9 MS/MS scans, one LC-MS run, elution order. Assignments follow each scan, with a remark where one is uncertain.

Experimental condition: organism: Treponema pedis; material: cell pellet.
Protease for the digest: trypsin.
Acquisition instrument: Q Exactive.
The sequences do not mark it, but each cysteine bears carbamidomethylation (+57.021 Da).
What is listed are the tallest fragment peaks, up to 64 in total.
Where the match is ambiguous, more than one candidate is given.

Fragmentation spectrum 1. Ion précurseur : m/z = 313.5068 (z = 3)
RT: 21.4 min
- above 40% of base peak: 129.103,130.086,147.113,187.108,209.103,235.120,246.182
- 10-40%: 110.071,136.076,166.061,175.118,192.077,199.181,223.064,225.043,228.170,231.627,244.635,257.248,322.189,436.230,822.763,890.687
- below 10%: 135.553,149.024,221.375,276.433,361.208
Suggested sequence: AHLNAADVK, 95%
Matched intensity: 56%; Bond coverage: 6 of 8; From protein: dTDP-glucose 4,6-dehydratase (rfbB, S6A7U9); Residues: 286-294; Residues the ladder does not order: A1-H2
Matched peaks:
209.103  b2
147.113  y1
129.103  y1-H2O
246.182  y2
130.086  y1-NH3
110.071  immonium H
322.189  b3
436.230  b4
228.170  y2-H2O
361.208  y3

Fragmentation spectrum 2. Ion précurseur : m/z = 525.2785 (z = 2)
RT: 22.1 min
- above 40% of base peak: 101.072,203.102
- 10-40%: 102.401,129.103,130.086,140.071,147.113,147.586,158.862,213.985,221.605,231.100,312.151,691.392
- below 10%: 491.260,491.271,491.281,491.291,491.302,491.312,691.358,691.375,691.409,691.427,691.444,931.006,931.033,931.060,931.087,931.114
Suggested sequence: TEQSIASSVK, 70%; alternatively anything else, 30%
Matched peaks:
203.102  a2
101.072  immonium Q
147.113  y1
231.100  b2
129.103  y1-H2O
130.086  y1-NH3
691.392  y7
491.281  y5

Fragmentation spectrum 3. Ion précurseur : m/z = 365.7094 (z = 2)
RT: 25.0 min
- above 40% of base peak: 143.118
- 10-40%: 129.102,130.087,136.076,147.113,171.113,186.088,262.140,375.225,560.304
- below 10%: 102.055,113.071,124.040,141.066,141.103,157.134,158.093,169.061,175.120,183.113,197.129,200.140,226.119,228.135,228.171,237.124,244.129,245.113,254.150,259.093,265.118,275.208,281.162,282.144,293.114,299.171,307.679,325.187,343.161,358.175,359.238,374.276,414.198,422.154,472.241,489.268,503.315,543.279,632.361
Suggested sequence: GLANLDK, 90%
Matched intensity: 77%; Bond coverage: 5 of 6; From protein: Formate--tetrahydrofolate ligase (fhs, S6A2T9); Residues: 315-321; Residues the ladder does not order: G1-L2
Matched peaks:
143.118  a2
560.304  y5
186.088  AN internal
262.140  y2
129.102  y1-H2O
147.113  y1
171.113  b2
375.225  y3
130.087  y1-NH3
489.268  y4
158.093  AN-CO internal
228.135  NL internal
244.129  y2-H2O
200.140  NL-CO internal
472.241  y4-NH3
299.171  LAN internal
343.161  NLD internal
414.198  ANLD internal
245.113  y2-NH3
543.279  y5-NH3

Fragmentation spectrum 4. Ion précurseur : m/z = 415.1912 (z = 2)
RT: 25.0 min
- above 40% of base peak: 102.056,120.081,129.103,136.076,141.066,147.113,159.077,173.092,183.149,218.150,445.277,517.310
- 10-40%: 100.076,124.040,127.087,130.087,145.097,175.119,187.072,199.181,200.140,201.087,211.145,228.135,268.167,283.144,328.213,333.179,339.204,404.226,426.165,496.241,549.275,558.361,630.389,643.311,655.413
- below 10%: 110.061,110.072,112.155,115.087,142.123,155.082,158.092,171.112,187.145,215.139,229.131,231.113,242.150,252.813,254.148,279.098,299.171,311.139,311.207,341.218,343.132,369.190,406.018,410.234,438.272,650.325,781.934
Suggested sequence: GEFYDAK, 85%; alternatively anything else, 15%
Matched intensity: 43%; Bond coverage: 5 of 6; From protein: Uncharacterized protein TP-0789 domain-containing protein (TPE_2750, S5ZRA6); Residues: 196-202; Residues the ladder does not order: G1-E2
Matched peaks:
120.081  immonium F
218.150  y2
129.103  y1-H2O
159.077  a2
102.056  immonium E
136.076  immonium Y
147.113  y1
130.087  y1-NH3
333.179  y3
426.165  FYD internal
496.241  y4
643.311  y5
187.072  b2
200.140  y2-H2O

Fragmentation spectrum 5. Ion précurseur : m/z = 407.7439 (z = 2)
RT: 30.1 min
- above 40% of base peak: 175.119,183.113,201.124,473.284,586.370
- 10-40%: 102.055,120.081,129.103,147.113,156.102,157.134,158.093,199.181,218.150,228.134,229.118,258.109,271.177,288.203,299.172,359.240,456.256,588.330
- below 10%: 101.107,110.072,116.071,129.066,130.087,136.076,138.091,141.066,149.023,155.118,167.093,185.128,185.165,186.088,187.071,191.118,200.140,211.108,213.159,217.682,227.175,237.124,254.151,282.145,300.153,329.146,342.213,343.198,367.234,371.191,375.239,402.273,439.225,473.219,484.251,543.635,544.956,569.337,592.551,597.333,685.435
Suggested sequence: EVLNAIR, 95%
Matched intensity: 64%; Bond coverage: 6 of 6; Residues the ladder does not order: none
Matched peaks:
473.284  y4
586.370  y5
201.124  a2
175.119  y1
359.240  y3
456.256  y4-NH3
299.172  LNA internal
271.177  y2-NH3
102.055  a1
228.134  LN internal
158.093  y1-NH3
229.118  b2
288.203  y2
157.134  AI-CO internal
569.337  y5-NH3
186.088  NA internal
211.108  b2-H2O
342.213  y3-NH3
185.128  AI internal
200.140  LN-CO internal
185.165  VL-CO internal
685.435  y6
213.159  VL internal

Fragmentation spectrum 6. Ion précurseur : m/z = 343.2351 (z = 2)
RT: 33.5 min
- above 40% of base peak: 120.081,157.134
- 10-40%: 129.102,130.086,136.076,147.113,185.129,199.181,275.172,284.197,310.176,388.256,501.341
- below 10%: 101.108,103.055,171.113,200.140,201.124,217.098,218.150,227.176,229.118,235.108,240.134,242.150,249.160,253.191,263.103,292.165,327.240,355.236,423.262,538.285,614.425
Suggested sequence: ALLLGAK, 98%
Matched intensity: 63%; Bond coverage: 6 of 6; Residues the ladder does not order: none
Matched peaks:
157.134  a2
275.172  y3
147.113  y1
501.341  y5
129.102  y1-H2O
388.256  y4
130.086  y1-NH3
199.181  LL-CO internal
185.129  b2
284.197  LLG internal
201.124  y2-NH3
218.150  y2
227.176  LL internal
614.425  y6
171.113  LG internal
355.236  LLGA internal
242.150  LGA internal
101.108  immonium K
200.140  y2-H2O

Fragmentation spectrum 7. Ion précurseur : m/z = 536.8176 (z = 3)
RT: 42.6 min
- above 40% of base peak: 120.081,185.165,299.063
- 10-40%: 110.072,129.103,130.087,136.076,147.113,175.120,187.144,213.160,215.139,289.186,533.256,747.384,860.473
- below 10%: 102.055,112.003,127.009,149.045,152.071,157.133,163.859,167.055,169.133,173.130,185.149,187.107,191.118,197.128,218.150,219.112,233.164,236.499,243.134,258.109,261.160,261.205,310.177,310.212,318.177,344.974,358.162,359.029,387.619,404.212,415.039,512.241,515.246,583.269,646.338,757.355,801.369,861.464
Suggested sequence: no confident match
Some peaks fit a peptide that may have been co-isolated: LVLTIEDAAK (2+, m/z 536.82): y1 147.113, b2 213.160, y2 218.150, y3 289.186, y4 404.212, y5 533.256, y6 646.338, y7 747.384, y8 860.473

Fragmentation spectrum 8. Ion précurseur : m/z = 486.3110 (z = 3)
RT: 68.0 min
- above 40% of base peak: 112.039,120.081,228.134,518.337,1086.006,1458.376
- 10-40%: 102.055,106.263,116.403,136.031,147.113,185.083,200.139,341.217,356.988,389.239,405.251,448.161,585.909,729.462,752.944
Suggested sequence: KYILPILNLLEK, 85%; alternatively anything else, 15%
Matched intensity: 34%; Bond coverage: 5 of 11; From protein: Selenocysteine-specific translation elongation factor (selB, S6A4Q6); Residues: 553-564; Residues the ladder does not order: K1-I3, P5-I6, L7-L9, L10-E11
Matched peaks:
518.337  b4
729.462  y6
405.251  b3
147.113  y1
341.217  ILN internal
389.239  y3
102.055  immonium E

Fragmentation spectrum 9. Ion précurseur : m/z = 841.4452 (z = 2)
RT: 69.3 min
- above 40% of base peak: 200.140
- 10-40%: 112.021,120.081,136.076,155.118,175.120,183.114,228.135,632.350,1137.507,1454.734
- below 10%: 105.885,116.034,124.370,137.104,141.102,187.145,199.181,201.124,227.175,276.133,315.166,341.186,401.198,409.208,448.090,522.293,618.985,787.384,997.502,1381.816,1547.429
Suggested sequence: NISGLTVEAFQIFDK, 90%
Matched intensity: 51%; Bond coverage: 5 of 14; From protein: Alpha-2-macroglobulin domain-containing protein (TPE_2584, S6A540); Residues: 369-383; Residues the ladder does not order: N1-I2, G4-V7, E8-Q11, F13-K15
Matched peaks:
200.140  a2
228.135  b2
183.114  IS-H2O internal
120.081  immonium F
315.166  b3
997.502  y8
409.208  y3
522.293  y4
276.133  FQ internal
201.124  IS internal